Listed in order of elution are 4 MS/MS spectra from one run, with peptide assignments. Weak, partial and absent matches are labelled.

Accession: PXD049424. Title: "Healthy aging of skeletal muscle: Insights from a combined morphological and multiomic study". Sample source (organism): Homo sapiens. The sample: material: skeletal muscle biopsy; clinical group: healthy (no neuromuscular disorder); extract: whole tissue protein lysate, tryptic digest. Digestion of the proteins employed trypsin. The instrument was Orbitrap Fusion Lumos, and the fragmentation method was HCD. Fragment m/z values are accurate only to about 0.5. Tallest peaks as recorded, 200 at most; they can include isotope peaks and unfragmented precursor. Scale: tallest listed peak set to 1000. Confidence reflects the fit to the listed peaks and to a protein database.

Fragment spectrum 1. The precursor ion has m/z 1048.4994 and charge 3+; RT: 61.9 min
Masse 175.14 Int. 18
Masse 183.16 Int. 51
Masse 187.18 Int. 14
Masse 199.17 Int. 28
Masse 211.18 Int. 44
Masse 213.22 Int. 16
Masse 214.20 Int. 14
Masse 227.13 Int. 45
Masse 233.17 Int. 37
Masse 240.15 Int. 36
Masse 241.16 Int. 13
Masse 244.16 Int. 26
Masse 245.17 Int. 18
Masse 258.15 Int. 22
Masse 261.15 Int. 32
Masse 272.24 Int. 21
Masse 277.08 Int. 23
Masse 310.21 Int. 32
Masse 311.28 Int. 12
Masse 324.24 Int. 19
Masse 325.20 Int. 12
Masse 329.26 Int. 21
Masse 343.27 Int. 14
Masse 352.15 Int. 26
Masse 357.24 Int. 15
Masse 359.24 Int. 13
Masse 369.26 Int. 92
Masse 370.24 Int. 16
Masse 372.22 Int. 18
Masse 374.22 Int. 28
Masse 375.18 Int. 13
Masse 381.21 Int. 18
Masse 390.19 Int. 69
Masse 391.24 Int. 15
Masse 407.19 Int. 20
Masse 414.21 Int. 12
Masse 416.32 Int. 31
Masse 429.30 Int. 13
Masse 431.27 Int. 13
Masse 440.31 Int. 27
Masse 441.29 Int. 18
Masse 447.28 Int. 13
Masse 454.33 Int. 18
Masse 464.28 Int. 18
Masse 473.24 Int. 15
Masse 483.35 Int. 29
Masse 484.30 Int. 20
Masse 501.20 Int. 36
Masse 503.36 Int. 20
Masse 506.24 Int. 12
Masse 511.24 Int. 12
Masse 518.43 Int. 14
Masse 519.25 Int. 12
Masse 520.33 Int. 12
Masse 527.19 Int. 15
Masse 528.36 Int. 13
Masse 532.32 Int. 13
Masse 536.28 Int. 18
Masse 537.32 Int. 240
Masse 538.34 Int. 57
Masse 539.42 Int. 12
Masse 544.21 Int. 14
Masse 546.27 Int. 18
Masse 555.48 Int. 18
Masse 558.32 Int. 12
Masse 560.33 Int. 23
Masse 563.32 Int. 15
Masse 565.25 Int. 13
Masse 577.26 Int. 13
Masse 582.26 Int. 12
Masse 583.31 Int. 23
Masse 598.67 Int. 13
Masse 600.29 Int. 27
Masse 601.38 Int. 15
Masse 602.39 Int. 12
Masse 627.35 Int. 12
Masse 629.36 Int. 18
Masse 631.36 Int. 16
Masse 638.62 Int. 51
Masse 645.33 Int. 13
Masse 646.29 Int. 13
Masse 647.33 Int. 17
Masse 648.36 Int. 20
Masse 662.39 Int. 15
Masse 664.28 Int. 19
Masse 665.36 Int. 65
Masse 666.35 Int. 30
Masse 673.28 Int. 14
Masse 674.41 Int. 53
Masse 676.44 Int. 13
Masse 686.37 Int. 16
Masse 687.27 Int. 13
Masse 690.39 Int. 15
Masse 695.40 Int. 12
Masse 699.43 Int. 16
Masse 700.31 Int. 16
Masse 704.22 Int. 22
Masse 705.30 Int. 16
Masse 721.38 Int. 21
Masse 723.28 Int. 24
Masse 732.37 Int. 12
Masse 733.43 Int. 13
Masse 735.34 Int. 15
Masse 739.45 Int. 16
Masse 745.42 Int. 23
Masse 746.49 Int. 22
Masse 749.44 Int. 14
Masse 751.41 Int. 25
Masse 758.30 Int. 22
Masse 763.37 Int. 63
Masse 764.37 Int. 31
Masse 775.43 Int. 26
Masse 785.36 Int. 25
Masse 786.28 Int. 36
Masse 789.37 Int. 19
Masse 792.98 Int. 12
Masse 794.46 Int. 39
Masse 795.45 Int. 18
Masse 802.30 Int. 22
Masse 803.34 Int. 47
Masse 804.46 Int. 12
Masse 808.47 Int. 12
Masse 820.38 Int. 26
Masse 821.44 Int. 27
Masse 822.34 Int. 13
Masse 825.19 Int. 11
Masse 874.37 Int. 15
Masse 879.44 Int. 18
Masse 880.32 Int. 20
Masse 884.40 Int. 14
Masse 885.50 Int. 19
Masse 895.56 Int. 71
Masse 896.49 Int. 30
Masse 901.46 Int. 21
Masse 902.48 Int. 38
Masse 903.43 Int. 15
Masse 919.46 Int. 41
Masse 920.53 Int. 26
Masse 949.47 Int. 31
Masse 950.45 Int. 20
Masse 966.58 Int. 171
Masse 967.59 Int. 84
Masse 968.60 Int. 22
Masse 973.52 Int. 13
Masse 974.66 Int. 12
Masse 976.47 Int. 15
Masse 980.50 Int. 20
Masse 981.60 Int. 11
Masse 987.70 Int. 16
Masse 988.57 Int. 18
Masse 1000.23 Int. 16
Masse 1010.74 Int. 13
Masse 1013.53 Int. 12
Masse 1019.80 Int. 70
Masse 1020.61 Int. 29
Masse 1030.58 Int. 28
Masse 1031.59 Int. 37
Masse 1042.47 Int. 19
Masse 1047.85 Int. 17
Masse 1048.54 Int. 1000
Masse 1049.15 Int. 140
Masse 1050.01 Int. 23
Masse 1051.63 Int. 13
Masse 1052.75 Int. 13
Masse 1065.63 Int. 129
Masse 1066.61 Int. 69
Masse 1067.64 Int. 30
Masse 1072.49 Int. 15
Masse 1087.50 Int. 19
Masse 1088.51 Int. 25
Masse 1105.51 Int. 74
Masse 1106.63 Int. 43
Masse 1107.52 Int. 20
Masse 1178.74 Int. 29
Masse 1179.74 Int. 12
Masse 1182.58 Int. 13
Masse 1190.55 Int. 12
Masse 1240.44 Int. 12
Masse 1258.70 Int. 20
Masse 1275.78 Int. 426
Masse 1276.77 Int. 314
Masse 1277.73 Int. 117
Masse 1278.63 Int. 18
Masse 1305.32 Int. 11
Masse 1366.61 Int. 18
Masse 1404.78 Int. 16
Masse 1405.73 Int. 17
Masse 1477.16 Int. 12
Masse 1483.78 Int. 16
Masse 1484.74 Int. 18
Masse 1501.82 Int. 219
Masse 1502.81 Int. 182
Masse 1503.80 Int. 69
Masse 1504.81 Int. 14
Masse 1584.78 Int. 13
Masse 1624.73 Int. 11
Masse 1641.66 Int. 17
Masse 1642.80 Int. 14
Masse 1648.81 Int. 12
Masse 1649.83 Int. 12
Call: VSAVNEYGVGEPYEM(+15.99)PEPIVATEQPAPPR as its M+1 isotope
Conf.: low, 50%
Lower-ranked matches: VSAVNEYGVGEPYEM(+15.99)PEPIVATEQ(+0.98)PAPPR [very low, 5%]
Observed mass: 3142.476 Da (M+1 peak)
Ion assignments under the best match: y1 at 175.14; y2 at 272.24; y3 at 369.26; y4 at 440.31; y5 at 537.32; y6 at 665.36; y7 at 794.46; y8 at 895.56; y9 at 966.58; y10 at 1065.63; y11 at 1178.74; y12 at 1275.78; y12(2+) at 638.62; y13 at 1404.78; y14 at 1501.82; y15 at 1648.81; y18(2+) at 1019.80; b2 at 187.18; b3 at 258.15; b4 at 357.24; b6 at 600.29; b7 at 763.37; b8 at 820.38; b9 at 919.46; b10 at 976.47; b11 at 1105.51; b15 at 1641.66; b3-18 at 240.15; b7-18 at 745.42; b8-17 at 803.34; b9-17 at 902.48; y3 M+1 at 370.24; y5 M+1 at 538.34; y6 M+1 at 666.35; b7 M+1 at 764.37; y7 M+1 at 795.45; b8-17 M+1 at 804.46; y8 M+1 at 896.49; b9-17 M+1 at 903.43; b9 M+1 at 920.53; y9 M+1 at 967.59; y10 M+1 at 1066.61; b11 M+1 at 1106.63; y11 M+1 at 1179.74; y12 M+1 at 1276.77; y13 M+1 at 1405.73; y14 M+1 at 1502.81; b15 M+1 at 1642.80; y15 M+1 at 1649.83

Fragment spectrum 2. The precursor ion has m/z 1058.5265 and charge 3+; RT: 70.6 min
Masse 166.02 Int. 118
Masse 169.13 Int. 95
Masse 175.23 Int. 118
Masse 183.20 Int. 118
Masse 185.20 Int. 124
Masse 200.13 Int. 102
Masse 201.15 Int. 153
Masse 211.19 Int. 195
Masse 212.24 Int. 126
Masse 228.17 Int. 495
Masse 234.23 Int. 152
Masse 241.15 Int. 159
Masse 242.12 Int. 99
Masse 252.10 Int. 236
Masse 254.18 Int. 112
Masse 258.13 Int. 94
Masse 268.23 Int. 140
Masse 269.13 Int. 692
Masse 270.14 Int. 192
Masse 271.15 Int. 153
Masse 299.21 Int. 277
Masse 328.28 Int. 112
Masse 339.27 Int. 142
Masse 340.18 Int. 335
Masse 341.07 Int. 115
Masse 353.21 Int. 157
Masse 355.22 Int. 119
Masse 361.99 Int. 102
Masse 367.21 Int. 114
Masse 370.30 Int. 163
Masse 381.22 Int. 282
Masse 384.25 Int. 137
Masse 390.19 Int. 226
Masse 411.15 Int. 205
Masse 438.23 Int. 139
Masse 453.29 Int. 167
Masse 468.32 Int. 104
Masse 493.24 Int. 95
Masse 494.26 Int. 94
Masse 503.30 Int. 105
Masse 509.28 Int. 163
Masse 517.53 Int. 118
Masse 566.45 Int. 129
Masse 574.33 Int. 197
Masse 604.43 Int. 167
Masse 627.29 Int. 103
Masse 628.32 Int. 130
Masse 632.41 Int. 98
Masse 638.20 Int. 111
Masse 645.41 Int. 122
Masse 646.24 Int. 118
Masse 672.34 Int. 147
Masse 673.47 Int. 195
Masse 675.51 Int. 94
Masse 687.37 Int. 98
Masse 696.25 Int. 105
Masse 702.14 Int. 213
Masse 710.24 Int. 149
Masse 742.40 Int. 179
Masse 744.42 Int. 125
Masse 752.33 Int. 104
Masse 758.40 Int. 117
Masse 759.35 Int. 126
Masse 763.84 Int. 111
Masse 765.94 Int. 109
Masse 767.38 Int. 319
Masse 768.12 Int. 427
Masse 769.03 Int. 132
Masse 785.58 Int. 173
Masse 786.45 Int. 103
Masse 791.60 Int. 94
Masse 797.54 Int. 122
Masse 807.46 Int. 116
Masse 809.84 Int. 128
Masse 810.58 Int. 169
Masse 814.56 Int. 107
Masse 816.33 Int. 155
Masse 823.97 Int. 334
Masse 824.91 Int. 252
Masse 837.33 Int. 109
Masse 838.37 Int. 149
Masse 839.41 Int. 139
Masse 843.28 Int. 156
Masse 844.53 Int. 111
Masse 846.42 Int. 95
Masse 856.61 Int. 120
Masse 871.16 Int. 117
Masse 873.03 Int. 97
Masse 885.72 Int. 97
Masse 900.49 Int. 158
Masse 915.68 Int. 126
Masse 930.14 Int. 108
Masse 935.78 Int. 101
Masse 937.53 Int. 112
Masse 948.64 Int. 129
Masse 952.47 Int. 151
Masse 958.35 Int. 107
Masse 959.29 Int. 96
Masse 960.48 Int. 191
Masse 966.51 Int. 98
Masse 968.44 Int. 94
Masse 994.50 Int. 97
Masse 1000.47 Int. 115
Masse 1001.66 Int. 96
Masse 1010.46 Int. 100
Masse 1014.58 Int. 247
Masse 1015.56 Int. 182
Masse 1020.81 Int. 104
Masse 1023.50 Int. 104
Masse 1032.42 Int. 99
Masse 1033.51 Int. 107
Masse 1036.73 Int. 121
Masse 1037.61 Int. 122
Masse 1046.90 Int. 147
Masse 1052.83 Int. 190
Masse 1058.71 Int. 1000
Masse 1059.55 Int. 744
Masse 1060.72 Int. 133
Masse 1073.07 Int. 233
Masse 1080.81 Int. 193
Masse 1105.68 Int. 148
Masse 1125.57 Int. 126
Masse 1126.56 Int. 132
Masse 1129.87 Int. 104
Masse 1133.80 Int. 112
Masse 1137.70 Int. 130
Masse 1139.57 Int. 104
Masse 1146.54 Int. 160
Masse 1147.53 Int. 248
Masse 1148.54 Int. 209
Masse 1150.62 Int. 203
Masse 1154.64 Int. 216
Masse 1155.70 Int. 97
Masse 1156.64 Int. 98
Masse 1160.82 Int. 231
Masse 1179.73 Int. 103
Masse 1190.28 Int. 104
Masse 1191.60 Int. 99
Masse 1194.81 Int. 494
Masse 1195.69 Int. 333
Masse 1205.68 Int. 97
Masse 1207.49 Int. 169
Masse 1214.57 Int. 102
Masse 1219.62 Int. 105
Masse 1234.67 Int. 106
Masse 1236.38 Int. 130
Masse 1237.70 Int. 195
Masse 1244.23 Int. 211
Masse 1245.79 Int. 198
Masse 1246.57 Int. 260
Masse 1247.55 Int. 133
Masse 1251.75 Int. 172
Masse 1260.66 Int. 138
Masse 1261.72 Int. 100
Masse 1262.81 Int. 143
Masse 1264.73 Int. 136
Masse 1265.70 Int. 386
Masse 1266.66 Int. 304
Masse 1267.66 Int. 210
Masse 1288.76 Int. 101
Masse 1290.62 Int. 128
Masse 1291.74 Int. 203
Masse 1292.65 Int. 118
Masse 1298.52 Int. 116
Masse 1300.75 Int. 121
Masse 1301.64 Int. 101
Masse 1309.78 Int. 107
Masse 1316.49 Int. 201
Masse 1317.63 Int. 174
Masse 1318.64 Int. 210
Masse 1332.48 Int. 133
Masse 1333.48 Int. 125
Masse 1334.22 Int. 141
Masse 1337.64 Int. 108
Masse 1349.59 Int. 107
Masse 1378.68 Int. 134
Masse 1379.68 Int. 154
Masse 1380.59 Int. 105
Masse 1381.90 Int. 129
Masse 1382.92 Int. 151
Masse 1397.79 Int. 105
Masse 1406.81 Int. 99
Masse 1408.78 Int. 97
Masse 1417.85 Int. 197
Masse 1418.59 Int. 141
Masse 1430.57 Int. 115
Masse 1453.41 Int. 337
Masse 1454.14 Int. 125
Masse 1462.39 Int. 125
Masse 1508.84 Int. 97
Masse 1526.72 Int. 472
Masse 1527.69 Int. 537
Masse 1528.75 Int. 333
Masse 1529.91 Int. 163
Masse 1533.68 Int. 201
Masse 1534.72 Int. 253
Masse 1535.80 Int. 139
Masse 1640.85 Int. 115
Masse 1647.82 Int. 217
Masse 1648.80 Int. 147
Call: MHAAYIRPGGVHQ(+0.98)DLPLGLMDDIYQFSK
Conf.: low, 60%
Lower-ranked matches: none
Observed mass: 3172.558 Da
Ion assignments: y2 at 234.23; y3 at 381.22; y4 at 509.28; y5 at 672.34; y7 at 900.49; y9 at 1146.54; y13 at 1526.72; y22(2+) at 1244.23; y23(2+) at 1300.75; y25(2+) at 1417.85; y26(2+) at 1453.41; b2 at 269.13; b3 at 340.18; b4 at 411.15; b5 at 574.33; b6 at 687.37; b12 at 1290.62; b14 at 1534.72; b14(2+) at 768.12; b15 at 1647.82; b16(2+) at 873.03; b19(2+) at 1014.58; b21(2+) at 1137.70; b23(2+) at 1251.75; a2 at 241.15; y13 M+1 at 1527.69; b14 M+1 at 1535.80; b15 M+1 at 1648.80

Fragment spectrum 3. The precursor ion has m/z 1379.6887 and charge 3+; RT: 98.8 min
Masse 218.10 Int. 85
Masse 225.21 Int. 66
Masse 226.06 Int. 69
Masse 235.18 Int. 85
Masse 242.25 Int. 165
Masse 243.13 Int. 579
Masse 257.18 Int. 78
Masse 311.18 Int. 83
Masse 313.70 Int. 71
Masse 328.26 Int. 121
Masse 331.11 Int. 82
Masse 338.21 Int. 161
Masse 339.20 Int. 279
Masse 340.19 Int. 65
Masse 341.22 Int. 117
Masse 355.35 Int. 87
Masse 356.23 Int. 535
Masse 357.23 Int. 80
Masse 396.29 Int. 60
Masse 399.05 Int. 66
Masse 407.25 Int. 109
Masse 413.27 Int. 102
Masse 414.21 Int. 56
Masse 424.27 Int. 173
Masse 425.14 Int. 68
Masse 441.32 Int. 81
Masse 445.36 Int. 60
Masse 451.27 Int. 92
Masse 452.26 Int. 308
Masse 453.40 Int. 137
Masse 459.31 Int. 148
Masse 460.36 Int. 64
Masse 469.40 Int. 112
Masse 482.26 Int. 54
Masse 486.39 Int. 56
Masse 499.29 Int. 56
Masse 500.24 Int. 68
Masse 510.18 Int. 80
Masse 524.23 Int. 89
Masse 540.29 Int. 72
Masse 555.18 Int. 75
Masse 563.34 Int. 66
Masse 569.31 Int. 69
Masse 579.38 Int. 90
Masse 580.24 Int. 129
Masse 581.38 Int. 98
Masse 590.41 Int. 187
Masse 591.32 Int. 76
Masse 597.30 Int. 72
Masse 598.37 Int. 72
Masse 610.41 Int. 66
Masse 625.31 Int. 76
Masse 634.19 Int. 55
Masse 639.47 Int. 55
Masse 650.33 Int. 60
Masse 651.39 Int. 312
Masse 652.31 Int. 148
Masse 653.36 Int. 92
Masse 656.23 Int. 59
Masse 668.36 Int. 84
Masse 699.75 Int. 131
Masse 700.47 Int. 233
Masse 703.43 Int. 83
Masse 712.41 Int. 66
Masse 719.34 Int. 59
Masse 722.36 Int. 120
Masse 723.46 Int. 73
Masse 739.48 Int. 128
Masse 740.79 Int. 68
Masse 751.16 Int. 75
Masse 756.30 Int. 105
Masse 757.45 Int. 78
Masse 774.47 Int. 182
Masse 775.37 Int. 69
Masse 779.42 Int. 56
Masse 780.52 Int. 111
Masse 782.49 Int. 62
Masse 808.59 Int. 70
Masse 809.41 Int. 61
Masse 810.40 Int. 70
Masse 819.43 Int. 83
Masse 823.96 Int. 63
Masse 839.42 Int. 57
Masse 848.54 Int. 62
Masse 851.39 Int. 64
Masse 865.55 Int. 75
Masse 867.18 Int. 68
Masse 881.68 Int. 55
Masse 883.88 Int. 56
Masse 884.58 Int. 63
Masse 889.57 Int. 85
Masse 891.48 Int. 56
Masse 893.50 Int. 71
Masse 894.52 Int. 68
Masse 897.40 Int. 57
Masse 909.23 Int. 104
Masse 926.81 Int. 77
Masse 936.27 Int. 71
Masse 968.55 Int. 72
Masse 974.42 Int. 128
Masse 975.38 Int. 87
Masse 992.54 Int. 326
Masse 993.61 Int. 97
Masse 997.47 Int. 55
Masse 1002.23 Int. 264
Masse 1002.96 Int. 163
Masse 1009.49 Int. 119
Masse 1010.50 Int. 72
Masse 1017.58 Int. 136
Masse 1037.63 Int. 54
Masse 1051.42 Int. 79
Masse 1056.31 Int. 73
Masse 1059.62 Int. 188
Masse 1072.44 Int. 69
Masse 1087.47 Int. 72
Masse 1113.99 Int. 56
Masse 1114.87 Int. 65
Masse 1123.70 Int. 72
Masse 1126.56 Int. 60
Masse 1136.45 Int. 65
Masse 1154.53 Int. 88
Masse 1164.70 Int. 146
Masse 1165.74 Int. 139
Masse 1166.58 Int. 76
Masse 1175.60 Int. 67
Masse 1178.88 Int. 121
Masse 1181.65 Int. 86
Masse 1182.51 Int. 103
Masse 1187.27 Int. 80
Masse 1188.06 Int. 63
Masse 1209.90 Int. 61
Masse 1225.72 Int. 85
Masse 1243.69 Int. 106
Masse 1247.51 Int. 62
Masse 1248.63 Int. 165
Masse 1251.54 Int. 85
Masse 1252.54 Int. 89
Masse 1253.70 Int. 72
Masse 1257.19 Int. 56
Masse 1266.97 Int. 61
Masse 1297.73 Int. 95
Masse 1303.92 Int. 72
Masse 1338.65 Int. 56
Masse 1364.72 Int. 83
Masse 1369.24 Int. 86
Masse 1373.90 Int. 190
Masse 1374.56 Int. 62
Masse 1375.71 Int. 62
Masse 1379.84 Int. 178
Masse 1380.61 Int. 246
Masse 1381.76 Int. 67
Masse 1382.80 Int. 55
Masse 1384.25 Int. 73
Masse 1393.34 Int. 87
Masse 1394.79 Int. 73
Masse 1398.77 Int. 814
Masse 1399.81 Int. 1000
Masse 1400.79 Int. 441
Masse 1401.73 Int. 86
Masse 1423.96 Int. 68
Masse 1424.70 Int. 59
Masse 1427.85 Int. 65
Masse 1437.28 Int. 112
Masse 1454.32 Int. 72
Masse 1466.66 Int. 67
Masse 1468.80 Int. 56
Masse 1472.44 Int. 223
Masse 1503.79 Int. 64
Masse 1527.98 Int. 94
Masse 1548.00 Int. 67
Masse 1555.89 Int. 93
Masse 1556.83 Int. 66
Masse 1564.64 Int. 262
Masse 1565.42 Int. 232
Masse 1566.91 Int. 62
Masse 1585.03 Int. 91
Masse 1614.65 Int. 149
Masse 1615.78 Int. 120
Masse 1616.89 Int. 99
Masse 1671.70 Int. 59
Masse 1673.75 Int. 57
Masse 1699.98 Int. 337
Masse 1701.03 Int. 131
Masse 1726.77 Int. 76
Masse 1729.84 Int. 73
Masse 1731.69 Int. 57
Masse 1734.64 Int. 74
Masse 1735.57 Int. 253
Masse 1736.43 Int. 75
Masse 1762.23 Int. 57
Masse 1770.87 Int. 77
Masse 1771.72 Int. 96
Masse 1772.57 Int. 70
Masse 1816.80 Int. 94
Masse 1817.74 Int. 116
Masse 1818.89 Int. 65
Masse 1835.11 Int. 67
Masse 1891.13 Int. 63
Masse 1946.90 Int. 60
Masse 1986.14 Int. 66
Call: QNLLQAAGNVGQASGELLQQ(+0.98)IGESDTDPHFQDALMQLAK
Conf.: low, 40%
Lower-ranked matches: QNLLQAAGNVGQASGELLQ(+0.98)QIGESDTDPHFQDALMQLAK [very low, 35%]
The peaks do not settle the modification site.
Observed mass: 4136.044 Da
Ion assignments under the best match: y2 at 218.10; y4 at 459.31; y5 at 590.41; y6 at 703.43; y7 at 774.47; y8 at 889.57; y9 at 1017.58; y10 at 1164.70; y12 at 1398.77; y15 at 1729.84; y16 at 1816.80; y18(2+) at 1002.23; y21(2+) at 1187.27; y22(2+) at 1243.69; y24(2+) at 1364.72; y25(2+) at 1393.34; y27(2+) at 1472.44; y29(2+) at 1564.64; y32(2+) at 1699.98; y33(2+) at 1735.57; y34(2+) at 1770.87; b2 at 243.13; b3 at 356.23; b4 at 469.40; b5 at 597.30; b6 at 668.36; b7 at 739.48; b10 at 1009.49; y29-18(2+) at 1555.89; b2-17 at 226.06; b3-18 at 338.21; b3-17 at 339.20; b4-18 at 451.27; b4-17 at 452.26; b5-18 at 579.38; b8-17 at 779.42; b9-17 at 893.50; b10-17 at 992.54; b13-17 at 1248.63; a3 at 328.26; y4-18 or a4 at 441.32; y11(2+) or b6-17 at 651.39; y30(2+) or y14 at 1614.65; precursor-18(3+) at 1373.90; b3 M+1 at 357.23; y5 M+1 at 591.32; y7 M+1 at 775.37; b10-17 M+1 at 993.61; b10 M+1 at 1010.50; y16 M+1 at 1817.74

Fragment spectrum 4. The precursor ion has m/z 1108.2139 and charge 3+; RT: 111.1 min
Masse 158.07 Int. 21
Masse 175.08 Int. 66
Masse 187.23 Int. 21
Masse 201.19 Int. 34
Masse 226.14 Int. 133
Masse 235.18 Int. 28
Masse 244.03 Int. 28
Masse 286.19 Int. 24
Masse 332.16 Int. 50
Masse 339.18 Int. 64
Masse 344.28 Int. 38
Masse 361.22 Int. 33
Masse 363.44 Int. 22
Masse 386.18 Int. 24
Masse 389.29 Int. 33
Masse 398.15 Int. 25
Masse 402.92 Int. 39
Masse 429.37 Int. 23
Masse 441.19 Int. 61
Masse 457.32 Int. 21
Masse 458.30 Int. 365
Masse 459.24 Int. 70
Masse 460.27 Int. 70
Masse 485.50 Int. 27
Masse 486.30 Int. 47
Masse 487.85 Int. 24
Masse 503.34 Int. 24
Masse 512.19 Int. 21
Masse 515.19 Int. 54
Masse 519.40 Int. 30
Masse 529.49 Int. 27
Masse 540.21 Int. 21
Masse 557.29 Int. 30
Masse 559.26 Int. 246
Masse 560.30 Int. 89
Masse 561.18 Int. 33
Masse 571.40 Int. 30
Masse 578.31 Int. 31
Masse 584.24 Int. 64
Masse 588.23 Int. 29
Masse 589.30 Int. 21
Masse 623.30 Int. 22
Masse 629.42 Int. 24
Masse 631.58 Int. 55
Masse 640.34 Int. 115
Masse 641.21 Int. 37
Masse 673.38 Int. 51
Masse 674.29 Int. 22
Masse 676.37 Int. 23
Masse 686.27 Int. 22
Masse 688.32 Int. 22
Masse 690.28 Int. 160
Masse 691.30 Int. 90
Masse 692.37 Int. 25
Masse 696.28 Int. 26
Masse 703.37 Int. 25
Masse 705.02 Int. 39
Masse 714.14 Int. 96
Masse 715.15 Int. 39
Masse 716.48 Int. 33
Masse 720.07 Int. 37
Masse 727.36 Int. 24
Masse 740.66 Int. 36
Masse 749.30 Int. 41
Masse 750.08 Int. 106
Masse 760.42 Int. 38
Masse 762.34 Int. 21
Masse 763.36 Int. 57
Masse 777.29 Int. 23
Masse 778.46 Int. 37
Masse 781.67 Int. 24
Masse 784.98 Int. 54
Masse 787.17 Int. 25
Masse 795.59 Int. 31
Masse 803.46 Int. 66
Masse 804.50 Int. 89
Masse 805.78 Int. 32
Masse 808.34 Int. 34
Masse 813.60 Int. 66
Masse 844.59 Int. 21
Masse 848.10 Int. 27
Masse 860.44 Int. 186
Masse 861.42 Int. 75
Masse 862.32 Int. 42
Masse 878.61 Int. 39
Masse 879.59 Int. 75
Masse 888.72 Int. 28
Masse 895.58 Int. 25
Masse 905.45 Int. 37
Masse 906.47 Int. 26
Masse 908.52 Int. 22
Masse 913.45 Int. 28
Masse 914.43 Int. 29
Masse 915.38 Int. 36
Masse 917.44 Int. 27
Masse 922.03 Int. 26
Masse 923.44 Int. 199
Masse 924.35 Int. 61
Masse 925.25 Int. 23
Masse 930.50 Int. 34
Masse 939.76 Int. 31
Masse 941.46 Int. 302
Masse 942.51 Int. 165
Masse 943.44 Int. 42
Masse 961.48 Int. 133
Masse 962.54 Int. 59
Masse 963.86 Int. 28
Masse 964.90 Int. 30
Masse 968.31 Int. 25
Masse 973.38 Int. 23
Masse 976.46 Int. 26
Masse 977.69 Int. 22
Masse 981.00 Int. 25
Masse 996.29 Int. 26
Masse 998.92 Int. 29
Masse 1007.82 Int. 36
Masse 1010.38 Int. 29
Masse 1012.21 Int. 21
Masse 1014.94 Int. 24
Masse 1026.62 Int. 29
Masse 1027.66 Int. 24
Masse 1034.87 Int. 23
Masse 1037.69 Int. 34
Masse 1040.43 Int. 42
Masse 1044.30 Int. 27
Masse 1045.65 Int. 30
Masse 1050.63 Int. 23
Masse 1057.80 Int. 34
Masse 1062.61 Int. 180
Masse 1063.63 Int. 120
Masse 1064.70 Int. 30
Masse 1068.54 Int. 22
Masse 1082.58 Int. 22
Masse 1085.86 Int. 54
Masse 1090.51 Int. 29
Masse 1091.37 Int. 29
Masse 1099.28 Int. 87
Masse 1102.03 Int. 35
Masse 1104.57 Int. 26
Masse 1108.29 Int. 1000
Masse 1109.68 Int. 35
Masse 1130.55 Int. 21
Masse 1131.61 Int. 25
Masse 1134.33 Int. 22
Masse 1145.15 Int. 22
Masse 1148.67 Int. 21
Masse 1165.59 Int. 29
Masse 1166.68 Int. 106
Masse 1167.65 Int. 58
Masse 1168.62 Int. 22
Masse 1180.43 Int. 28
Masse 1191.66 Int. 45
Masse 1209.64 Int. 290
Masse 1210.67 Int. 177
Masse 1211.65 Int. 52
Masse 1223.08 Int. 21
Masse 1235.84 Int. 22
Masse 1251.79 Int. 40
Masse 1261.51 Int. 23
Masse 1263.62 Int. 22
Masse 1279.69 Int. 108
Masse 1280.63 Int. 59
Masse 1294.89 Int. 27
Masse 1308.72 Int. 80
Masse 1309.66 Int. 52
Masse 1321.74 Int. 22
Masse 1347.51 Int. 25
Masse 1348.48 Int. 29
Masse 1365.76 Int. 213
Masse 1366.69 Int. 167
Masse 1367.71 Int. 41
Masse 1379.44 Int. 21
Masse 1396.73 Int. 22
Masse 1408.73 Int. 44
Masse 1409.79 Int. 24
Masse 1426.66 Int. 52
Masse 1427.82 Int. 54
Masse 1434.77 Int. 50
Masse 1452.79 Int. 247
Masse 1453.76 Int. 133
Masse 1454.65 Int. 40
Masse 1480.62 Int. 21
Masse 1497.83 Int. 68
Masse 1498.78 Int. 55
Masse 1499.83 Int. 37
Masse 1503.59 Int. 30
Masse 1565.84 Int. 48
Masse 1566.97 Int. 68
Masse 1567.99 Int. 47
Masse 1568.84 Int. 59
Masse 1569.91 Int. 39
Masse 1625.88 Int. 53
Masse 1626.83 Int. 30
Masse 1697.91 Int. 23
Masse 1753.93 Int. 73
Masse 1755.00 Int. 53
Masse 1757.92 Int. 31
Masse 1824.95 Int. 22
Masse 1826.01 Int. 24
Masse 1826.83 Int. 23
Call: HPEDVLSYPQLFAAGMLSGVFTTGIMTPGER as its M+1 isotope
Conf.: fairly high, 90%
Lower-ranked matches: none
Monoisotopic mass: 3320.6210 Da
Explained intensity: 49%
Bonds covered: 24 of 30
Observed mass: 3321.620 Da (M+1 peak)
Residues the ladder does not order: H1-P2, E3-V5, L6-S7, P9-Q10, G29-E30
Ion assignments: y1 at 175.08; y3 at 361.22; y4 at 458.30; y5 at 559.26; y6 at 690.28; y7 at 803.46; y8 at 860.44; y9 at 961.48; y10 at 1062.61; y11 at 1209.64; y12 at 1308.72; y13 at 1365.76; y14 at 1452.79; y15 at 1565.84; y17 at 1753.93; y18 at 1824.95; b2 at 235.18; b5 at 578.31; b7 at 778.46; b8 at 941.46; b10 at 1166.68; b11 at 1279.69; b11(2+) at 640.34; b12 at 1426.66; b12(2+) at 714.14; b13 at 1497.83; b14 at 1568.84; b14(2+) at 784.98; b15 at 1625.88; b15(2+) at 813.60; b19(2+) at 1007.82; y2-18 at 286.19; y14-18 at 1434.77; b7-18 at 760.42; b8-18 at 923.44; b10-18 at 1148.67; b12-18 at 1408.73; b15-18(2+) at 804.50; precursor-18(3+) at 1102.03; y4 M+1 at 459.24; y8 M+1 at 861.42; b8-18 M+1 at 924.35; b8 M+1 at 942.51; y9 M+1 at 962.54; y10 M+1 at 1063.63; b10 M+1 at 1167.65; y11 M+1 at 1210.67; b11 M+1 at 1280.63; y12 M+1 at 1309.66; y13 M+1 at 1366.69; b12 M+1 at 1427.82; y14 M+1 at 1453.76; b13 M+1 at 1498.78; b14 M+1 at 1569.91; b15 M+1 at 1626.83; y17 M+1 at 1755.00; y18 M+1 at 1826.01